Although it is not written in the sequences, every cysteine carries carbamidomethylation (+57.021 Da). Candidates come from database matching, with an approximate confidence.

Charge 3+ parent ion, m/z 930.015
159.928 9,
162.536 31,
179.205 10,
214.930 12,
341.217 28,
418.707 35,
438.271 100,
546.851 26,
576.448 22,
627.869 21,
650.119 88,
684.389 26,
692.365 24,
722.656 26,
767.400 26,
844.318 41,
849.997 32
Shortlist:
  KAAPAEES[Phospho]DEDEDES[Phospho]EEEEAPPPK, 0.60
Identified fragments: 341.217 = y3, 438.271 = y4, 767.400 = y7

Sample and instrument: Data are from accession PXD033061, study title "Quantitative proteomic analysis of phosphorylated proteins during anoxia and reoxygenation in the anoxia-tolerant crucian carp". The sample is from Carassius carassius. Sample conditions: material: brain; extract: phosphopeptides (TiO2 enrichment). Digest: trypsin. The data come from Q Exactive.